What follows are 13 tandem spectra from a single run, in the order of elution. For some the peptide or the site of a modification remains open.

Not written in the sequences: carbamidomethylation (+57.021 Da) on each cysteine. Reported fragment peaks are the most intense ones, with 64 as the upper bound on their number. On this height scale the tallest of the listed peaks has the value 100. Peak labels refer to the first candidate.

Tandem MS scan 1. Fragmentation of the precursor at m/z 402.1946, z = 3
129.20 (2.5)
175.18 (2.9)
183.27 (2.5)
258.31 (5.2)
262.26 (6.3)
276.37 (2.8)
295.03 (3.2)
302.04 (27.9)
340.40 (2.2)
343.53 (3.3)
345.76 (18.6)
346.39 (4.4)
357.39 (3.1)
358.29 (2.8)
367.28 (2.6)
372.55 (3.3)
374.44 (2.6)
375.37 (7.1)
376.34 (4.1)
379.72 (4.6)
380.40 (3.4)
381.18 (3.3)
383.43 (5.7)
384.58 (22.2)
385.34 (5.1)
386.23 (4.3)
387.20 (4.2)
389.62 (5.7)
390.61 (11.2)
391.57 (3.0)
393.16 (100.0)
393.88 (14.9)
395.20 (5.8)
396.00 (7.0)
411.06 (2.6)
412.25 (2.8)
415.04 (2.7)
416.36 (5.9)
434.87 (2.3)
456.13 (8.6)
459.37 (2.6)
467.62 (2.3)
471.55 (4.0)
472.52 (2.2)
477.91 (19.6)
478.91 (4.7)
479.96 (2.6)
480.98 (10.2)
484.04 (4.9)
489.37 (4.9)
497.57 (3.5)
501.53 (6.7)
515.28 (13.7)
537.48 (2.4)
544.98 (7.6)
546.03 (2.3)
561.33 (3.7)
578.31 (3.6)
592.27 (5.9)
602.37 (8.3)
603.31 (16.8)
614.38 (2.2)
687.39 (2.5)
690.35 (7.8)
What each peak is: 603.31 y5 | 690.35 y6 +S | 345.76 y6^2 | 416.36 b4 | 515.28 b5 +V | 602.37 b6 +S | 302.04 b6^2 or y5^2
Best match: KTDAVSPDDEK
Confidence: probable
PTMs: none; Precursor mass error: +0.0 ppm; Backbone bonds with an ion: 3 of 10; Residues the ladder does not order: K1-A4, P7-K11

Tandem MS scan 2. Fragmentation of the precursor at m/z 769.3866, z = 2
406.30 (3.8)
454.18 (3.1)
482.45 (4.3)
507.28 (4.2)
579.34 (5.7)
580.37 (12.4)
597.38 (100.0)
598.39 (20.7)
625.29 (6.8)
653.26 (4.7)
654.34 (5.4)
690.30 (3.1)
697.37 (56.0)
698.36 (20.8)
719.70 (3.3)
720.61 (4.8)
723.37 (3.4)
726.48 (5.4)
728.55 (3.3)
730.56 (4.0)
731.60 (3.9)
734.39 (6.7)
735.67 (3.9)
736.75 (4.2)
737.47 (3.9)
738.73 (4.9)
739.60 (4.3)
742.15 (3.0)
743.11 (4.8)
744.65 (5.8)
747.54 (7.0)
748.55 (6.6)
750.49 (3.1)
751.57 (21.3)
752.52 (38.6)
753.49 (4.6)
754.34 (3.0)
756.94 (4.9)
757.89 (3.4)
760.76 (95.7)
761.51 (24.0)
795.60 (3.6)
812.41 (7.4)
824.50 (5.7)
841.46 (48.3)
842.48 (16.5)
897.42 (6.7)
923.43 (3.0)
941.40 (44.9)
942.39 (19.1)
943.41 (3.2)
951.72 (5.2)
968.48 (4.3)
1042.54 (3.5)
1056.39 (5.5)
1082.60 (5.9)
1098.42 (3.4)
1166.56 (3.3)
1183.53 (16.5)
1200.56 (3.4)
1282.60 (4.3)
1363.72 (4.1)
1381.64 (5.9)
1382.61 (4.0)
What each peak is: 697.37 y6 | 812.41 y7 +D | 941.40 y8 +E | 1056.39 y9 +D | 1381.64 y12 +LIV | 482.45 b4 | 597.38 b5 +D | 726.48 b6 +E | 841.46 b7 +D | 1042.54 b9 +SN | 1200.56 b11 +TG | 923.43 y8-H2O | 579.34 b5-H2O | 580.37 b5-NH3 | 824.50 b7-NH3 | 1183.53 b11-NH3 | 760.76 parent-H2O^2 | 598.39 b5 iso1 | 698.36 y6 iso1 | 842.48 b7 iso1 | 942.39 y8 iso1 | 1382.61 y12 iso1
Best match: RLIVDEDSNTGYR
Confidence: confident
PTMs: none; Precursor mass error: +3.5 ppm; Backbone bonds with an ion: 7 of 12; Residues the ladder does not order: L2-V4, S8-N9, T10-G11, Y12-R13

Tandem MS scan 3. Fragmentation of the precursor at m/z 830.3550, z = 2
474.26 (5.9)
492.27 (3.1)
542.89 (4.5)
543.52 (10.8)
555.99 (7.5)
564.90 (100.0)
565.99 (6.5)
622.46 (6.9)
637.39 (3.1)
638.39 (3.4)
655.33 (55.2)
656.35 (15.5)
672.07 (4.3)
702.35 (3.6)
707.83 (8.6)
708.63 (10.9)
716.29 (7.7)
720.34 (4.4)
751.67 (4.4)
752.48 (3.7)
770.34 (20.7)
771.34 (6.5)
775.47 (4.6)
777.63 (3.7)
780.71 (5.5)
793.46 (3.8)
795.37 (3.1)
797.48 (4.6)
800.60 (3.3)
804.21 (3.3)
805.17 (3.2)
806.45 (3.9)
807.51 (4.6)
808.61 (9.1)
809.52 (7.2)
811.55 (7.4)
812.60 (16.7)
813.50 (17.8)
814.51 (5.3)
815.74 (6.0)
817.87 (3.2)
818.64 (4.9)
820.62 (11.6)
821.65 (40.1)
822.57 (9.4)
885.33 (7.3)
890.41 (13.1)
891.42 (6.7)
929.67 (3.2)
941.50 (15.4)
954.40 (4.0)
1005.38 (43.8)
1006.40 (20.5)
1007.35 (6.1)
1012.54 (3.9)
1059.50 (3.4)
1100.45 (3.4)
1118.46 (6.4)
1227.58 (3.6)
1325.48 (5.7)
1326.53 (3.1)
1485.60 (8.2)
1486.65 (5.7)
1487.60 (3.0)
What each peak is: 492.27 y4 | 655.33 y5 +Y | 770.34 y6 +D | 885.33 y7 +D | 564.90 y9^2 +SR | 622.46 y10^2 +D | 775.47 b6 | 890.41 b7 +D | 1005.38 b8 +D | 1485.60 b12 | 474.26 y4-H2O | 637.39 y5-H2O | 1325.48 y11-NH3 | 821.65 parent-H2O^2 | 656.35 y5 iso1 | 771.34 y6 iso1 | 891.42 b7 iso1 | 1006.40 b8 iso1 | 1326.53 y11-NH3 iso1 | 1486.65 b12 iso1
Best match: WMVDSRDDYTSER
Confidence: confident
PTMs: none; Precursor mass error: -2.4 ppm; Backbone bonds with an ion: 7 of 12; Residues the ladder does not order: W1-V3, S5-R6, T10-E12

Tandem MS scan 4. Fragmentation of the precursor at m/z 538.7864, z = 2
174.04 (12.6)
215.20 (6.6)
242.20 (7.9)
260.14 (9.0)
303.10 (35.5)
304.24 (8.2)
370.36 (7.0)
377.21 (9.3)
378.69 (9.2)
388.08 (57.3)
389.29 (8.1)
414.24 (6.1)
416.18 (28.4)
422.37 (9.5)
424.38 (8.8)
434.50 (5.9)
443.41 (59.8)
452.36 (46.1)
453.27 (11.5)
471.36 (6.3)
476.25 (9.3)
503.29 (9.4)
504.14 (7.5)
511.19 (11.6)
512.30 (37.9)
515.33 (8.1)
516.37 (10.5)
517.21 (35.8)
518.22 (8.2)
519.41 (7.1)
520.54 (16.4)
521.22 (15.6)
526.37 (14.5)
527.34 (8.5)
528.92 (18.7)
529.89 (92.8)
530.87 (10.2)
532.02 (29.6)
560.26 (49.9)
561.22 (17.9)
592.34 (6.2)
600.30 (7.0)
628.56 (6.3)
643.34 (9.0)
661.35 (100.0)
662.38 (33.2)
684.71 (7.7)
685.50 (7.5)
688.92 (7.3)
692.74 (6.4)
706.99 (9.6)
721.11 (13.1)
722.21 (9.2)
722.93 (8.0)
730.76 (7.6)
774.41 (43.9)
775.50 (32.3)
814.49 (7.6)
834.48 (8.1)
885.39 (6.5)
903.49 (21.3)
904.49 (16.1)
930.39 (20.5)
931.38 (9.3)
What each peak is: 260.14 y2 +LK | 503.29 y4 +DK | 560.26 y5 +G | 661.35 y6 +T | 774.41 y7 +L | 903.49 y8 +E | 452.36 y8^2 | 174.04 b1 +[Acetyl]-M | 303.10 b2 +E | 416.18 b3 +L | 517.21 b4 +T | 930.39 b8 | 242.20 y2-H2O | 370.36 y3-H2O | 643.34 y6-H2O | 885.39 y8-H2O | 529.89 parent-H2O^2 | 518.22 b4 iso1 | 561.22 y5 iso1 | 662.38 y6 iso1 | 931.38 b8 iso1
Best match: [Acetyl]-MELTGDKLK
Confidence: confident
PTMs: acetylation on the N-terminus; Precursor mass error: -0.1 ppm; Backbone bonds with an ion: 7 of 8; Residues the ladder does not order: D6-K7

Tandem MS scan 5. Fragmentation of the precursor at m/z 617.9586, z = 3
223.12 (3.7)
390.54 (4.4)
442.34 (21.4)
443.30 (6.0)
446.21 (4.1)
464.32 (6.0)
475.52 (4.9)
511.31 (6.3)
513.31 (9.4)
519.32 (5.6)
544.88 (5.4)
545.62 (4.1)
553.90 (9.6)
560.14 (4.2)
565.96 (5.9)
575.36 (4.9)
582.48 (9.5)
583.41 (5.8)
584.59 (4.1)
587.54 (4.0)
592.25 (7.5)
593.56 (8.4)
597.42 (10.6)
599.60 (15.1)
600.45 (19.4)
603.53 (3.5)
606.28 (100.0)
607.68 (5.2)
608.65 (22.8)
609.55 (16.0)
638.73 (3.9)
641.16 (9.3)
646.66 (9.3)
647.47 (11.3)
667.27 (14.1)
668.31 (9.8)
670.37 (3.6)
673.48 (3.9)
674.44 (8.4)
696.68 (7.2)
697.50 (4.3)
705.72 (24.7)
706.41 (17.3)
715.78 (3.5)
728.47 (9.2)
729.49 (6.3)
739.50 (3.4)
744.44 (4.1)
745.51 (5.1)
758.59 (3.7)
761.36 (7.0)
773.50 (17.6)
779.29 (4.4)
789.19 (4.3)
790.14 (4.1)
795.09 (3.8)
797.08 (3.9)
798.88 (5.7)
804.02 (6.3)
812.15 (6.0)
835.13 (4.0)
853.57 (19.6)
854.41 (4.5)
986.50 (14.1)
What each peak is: 442.34 y4 | 513.31 y5 +A | 728.47 y7 +SQ | 544.88 y11^2 | 593.56 y12^2 +P | 797.08 y15^2 +FEM | 667.27 b5 | 606.28 b11^2 | 670.37 b12^2 +Q | 705.72 b13^2 +A | 853.57 b16^2 +PVV | 553.90 b10-H2O^2 | 597.42 b11-H2O^2 | 443.30 y4 iso1
Best match: CVFEMPADSSSQAPVVK
Confidence: probable
PTMs: only the fixed ones; Precursor mass error: -0.2 ppm; Backbone bonds with an ion: 8 of 16; Residues the ladder does not order: C1-V2, F3-M5, A7-S10, P14-V16

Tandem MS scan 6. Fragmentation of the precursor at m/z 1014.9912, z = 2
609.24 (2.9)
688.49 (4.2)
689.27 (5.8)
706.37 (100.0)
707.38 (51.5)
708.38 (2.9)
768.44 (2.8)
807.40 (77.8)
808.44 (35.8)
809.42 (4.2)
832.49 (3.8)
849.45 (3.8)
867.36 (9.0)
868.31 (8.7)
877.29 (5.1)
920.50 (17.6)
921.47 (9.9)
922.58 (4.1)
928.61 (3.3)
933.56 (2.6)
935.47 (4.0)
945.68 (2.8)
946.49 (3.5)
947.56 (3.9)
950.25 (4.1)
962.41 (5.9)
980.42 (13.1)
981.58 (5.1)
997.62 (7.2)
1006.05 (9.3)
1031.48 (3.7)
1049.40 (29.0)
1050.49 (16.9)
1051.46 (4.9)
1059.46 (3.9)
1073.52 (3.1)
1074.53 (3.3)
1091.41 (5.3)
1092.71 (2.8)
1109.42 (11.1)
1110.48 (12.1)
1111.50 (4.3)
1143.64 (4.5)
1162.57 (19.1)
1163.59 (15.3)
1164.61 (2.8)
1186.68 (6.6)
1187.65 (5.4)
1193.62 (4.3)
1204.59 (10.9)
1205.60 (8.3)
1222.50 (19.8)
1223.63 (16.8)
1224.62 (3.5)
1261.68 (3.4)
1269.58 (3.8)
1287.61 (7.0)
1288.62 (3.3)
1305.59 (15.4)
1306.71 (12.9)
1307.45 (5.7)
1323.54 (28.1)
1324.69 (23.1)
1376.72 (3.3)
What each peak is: 609.24 y5 | 706.37 y6 +P | 997.62 y8 +KY | 1261.68 y10 +YT | 768.44 b6 | 1323.54 b10 | 689.27 y6-NH3 | 980.42 y8-NH3 | 1143.64 b9-NH3 | 1305.59 b10-H2O | 1006.05 parent-H2O^2 | 707.38 y6 iso1 | 981.58 y8-NH3 iso1 | 1324.69 b10 iso1
Best match: IFM[Oxidation]VNFYTKYPSLDM[Oxidation]K
Confidence: probable
PTMs: oxidation on M3 and oxidation on M15; Precursor mass error: -2.9 ppm; Backbone bonds with an ion: 4 of 15; Residues the ladder does not order: I1-F6, Y7-T8, K9-Y10, S12-K16

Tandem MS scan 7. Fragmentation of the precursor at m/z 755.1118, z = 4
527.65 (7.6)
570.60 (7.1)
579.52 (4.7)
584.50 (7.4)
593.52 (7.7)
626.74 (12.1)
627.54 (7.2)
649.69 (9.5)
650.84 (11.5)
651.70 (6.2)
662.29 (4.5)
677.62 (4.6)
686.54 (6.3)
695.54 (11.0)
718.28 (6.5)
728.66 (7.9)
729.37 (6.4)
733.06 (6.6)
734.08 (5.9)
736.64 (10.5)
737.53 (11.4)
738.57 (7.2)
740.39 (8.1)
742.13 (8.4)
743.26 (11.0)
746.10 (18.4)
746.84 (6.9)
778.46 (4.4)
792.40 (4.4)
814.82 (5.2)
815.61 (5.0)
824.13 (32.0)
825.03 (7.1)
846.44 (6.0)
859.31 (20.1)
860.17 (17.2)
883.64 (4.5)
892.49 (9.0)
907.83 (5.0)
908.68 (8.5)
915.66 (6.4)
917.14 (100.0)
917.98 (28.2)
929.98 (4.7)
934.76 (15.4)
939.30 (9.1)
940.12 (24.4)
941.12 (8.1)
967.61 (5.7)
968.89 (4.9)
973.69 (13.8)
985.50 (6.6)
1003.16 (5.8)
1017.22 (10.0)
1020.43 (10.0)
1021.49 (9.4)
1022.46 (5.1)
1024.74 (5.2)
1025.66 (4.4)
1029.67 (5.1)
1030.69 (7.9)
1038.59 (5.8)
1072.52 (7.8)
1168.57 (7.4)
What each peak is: 695.54 y11^2 | 824.13 y13^2 +EQ | 859.31 y14^2 +A | 917.14 y15^2 +D | 973.69 y16^2 +L | 649.69 y16^3 | 1017.22 y17^2 +S | 985.50 b8 | 1072.52 b9 +S | 650.84 b11^2 +LD | 742.13 b13-H2O^2
Best match: LYLHVTEESLDAEQCDTLETLHSWK
Confidence: probable
PTMs: only the fixed ones; Precursor mass error: +1.9 ppm; Backbone bonds with an ion: 6 of 24; Residues the ladder does not order: L1-E8, E13-Q14, C15-K25

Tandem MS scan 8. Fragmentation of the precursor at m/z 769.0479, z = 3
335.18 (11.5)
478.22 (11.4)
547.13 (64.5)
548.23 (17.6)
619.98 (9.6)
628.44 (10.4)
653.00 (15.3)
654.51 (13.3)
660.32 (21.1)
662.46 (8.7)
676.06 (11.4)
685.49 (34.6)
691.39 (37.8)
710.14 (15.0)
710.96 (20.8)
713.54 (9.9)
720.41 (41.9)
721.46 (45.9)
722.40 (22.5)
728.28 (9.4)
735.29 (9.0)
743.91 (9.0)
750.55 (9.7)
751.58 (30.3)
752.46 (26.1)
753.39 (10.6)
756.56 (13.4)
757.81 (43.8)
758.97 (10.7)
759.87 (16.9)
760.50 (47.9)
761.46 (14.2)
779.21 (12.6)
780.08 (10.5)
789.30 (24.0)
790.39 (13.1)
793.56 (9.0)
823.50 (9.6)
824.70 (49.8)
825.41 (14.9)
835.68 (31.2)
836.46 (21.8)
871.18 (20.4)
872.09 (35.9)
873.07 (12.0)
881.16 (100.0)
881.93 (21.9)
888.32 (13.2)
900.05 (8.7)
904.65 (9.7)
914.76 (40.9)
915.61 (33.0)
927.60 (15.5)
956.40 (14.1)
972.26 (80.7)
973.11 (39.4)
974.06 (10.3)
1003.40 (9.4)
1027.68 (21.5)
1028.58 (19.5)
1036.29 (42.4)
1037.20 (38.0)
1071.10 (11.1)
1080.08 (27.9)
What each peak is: 720.41 y6 | 628.44 y11^2 | 721.46 y13^2 +GE | 779.21 y14^2 +D | 835.68 y15^2 +I | 871.18 y16^2 +A | 914.76 y17^2 +S | 972.26 y18^2 +D | 1036.29 y19^2 +Q | 691.39 y19^3 | 478.22 b4 | 793.56 b15^2 | 335.18 a3
Best match: FSQDSAIDGEHGDLIPYLLSK
Confidence: confident
PTMs: none; Precursor mass error: -2.4 ppm; Backbone bonds with an ion: 9 of 20; Residues the ladder does not order: F1-S2, G9-E10, H11-I15, P16-K21

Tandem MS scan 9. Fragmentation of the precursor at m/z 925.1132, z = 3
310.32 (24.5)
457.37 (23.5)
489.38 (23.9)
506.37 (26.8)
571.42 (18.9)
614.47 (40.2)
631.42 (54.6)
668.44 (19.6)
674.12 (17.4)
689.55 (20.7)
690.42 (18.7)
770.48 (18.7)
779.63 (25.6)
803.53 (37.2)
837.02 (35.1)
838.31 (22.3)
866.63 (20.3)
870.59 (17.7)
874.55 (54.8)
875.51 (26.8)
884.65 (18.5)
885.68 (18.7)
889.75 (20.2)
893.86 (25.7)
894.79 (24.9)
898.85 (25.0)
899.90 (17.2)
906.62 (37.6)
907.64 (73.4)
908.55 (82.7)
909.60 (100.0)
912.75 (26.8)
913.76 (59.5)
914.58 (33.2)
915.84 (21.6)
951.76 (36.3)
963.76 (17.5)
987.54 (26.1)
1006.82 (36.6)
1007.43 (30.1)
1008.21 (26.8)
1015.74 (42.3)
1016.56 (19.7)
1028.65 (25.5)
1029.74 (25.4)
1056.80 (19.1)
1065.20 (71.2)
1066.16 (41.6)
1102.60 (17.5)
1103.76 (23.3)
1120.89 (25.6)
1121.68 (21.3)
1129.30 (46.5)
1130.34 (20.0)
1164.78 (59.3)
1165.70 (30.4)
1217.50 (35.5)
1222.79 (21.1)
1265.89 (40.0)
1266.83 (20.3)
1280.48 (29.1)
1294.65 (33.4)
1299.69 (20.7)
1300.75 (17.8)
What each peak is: 489.38 y4 | 689.55 y6 +SI | 803.53 y7 +N | 874.55 y8 +A | 987.54 y9 +I | 1102.60 y10 +D | 1217.50 y11 +D | 779.63 y14^2 +VLK | 951.76 y17^2 +NDD | 1015.74 y18^2 +Q | 1065.20 y19^2 +V | 1129.30 y20^2 +Q | 1164.78 y21^2 +A | 1265.89 y23^2 +SD | 893.86 b16^2 | 875.51 y8 iso1
Best match: WGSDAQVQNDDVLKDDIANSISNLR
Confidence: confident
PTMs: none; Precursor mass error: -4.9 ppm; Backbone bonds with an ion: 14 of 24; Residues the ladder does not order: W1-G2, S3-D4, N9-D11, V12-K14, S20-I21, S22-R25

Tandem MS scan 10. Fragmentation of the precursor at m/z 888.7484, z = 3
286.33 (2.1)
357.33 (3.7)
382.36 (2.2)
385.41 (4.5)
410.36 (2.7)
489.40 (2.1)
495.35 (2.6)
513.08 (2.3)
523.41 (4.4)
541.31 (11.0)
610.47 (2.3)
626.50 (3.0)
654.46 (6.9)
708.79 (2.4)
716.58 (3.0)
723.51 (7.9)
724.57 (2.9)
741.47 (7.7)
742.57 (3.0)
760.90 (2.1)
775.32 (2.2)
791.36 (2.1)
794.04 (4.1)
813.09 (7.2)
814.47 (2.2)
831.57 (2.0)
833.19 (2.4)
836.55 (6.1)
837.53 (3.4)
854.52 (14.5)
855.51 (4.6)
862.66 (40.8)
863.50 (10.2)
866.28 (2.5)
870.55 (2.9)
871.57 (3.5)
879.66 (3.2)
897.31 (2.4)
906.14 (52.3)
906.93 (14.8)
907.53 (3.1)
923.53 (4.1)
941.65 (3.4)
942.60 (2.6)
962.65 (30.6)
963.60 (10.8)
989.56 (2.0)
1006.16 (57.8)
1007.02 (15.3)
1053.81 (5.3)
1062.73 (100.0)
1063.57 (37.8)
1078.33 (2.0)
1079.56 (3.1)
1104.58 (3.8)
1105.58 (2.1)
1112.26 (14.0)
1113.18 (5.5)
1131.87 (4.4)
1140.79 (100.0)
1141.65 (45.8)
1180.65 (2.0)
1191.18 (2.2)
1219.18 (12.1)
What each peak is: 831.57 y7 | 989.56 y9 +GT | 1104.58 y10 +D | 862.66 y15^2 | 906.14 y16^2 +S | 962.65 y17^2 +L | 1006.16 y18^2 +S | 1062.73 y19^2 +I | 1112.26 y20^2 +V | 1140.79 y21^2 +G | 541.31 b6 | 654.46 b7 +I | 741.47 b8 +S | 854.52 b9 +L | 941.65 b10 +S | 523.41 b6-H2O | 836.55 b9-H2O | 923.53 b10-H2O | 742.57 b8 iso1 | 837.53 b9-H2O iso1 | 855.51 b9 iso1 | 942.60 b10 iso1 | 1105.58 y10 iso1
Best match: DLGVGVISLSPDYEDDGTDGDFHIK
Confidence: confident
PTMs: none; Precursor mass error: -0.2 ppm; Backbone bonds with an ion: 10 of 24; Residues the ladder does not order: D1-V4, P11-D15, G17-T18, D19-K25

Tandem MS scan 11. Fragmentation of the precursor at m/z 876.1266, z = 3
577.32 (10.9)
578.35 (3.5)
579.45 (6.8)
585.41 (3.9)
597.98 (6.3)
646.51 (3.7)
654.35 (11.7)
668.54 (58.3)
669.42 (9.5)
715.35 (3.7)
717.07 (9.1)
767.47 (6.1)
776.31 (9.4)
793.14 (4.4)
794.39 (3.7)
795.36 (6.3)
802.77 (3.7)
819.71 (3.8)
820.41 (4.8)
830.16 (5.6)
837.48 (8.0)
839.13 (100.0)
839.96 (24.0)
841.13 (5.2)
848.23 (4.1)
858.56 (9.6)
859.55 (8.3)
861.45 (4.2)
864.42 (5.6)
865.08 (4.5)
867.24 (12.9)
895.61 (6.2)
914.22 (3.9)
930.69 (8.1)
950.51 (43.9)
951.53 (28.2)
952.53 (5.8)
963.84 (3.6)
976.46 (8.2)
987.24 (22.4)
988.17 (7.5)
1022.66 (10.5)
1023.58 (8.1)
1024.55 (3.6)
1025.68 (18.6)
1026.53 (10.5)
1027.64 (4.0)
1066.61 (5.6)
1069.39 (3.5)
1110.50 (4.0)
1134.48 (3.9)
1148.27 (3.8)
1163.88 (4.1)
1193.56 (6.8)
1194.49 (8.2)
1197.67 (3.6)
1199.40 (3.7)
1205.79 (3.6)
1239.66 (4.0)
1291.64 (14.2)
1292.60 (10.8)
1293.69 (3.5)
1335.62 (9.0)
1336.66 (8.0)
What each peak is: 654.35 y6 | 767.47 y7 +I | 1335.62 y12 | 668.54 y12^2 | 839.13 y15^2 +PDE | 895.61 y16^2 +L | 1025.68 y18^2 +PY | 577.32 b5 | 837.48 b7 +PY | 950.51 b8 +L | 1291.64 b11 +PDE | 930.69 b16^2 | 987.24 b17^2 +I | 1022.66 b18^2 +A | 820.41 b7-NH3 | 578.35 b5 iso1 | 951.53 b8 iso1 | 1292.60 b11 iso1 | 1336.66 y12 iso1
Best match: HLVQVPYLPDEPPNFLIASDFSK
Confidence: probable
PTMs: none; Precursor mass error: +3.8 ppm; Backbone bonds with an ion: 7 of 22; Residues the ladder does not order: H1-V5, P6-Y7, P9-E11, P12-L16, S19-K23

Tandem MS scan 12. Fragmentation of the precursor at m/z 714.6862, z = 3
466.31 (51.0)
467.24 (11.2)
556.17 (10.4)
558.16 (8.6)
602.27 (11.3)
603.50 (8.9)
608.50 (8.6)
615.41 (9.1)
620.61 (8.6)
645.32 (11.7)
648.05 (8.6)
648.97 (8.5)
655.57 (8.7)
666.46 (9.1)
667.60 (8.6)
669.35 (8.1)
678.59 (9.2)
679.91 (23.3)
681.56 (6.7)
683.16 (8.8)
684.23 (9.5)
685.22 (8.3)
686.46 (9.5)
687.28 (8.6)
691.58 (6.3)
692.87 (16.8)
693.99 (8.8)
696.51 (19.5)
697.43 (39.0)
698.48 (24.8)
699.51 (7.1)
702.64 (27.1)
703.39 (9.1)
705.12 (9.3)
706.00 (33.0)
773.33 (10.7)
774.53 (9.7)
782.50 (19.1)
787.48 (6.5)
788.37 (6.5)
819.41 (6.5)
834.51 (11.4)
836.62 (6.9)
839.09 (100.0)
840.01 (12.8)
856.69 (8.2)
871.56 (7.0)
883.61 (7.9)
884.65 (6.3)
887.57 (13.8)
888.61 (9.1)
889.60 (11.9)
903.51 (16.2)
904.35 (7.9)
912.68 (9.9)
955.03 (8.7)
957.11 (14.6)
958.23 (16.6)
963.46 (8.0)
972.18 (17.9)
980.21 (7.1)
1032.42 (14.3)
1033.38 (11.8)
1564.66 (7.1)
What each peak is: 466.31 y4 | 620.61 y11^2 | 856.69 y15^2 | 903.51 b8 | 1032.42 b9 +E | 782.50 b14^2 | 839.09 b15^2 +L | 887.57 b16^2 +P | 691.58 y6-NH3 | 556.17 y10^2 or b10-H2O^2 | 773.33 b14-H2O^2 or b7-NH3 | 467.24 y4 iso1 | 904.35 b8 iso1 | 1033.38 b9 iso1
Best match: SVEDPFDLEPFSAELPPPR
Confidence: possible

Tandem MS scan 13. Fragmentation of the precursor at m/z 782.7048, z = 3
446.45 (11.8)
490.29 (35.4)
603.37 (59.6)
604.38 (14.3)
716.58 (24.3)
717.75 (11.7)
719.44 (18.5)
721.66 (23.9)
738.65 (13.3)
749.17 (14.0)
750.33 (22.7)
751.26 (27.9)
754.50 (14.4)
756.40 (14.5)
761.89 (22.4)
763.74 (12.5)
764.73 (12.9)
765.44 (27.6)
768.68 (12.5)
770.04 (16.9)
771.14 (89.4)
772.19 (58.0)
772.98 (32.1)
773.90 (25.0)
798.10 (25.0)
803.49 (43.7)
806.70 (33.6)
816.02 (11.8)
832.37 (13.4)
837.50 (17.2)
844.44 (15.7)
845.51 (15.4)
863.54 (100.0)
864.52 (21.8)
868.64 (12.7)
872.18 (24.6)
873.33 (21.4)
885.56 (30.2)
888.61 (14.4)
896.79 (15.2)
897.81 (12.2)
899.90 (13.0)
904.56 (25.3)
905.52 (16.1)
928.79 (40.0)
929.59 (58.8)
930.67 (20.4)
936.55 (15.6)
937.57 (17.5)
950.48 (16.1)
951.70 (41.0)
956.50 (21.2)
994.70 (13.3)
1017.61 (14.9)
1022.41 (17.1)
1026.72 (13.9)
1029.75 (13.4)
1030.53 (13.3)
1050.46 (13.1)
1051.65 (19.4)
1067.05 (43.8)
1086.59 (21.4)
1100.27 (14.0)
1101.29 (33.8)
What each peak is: 490.29 y4 | 603.37 y5 +L | 716.58 y6 +I | 803.49 y7 +S | 904.56 y8 +T | 1051.65 y9 +F | 863.54 y15^2 | 750.33 b6 | 950.48 b8 +SL | 816.02 b14^2 | 928.79 b16^2 +IL | 1086.59 b19^2 +DSL | 604.38 y5 iso1 | 717.75 y6 iso1 | 905.52 y8 iso1
Best match: [Acetyl]-SSEKFESLDDDFTSILDSLR
Confidence: confident
PTMs: acetylation on the N-terminus; Precursor mass error: +0.6 ppm; Backbone bonds with an ion: 10 of 19; Residues the ladder does not order: S1-F5, S7-L8, D17-L19

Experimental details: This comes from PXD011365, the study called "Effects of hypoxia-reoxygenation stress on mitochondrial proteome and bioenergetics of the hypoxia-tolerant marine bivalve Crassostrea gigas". The sample material stems from Magallana gigas. Conditions of this sample: material: gill mitochondria; extract: phosphoprotein-enriched mitochondrial proteins. Proteins were proteolysed with trypsin. Fragmentation by CID. MS2 resolution: low (0.5 m/z tolerance).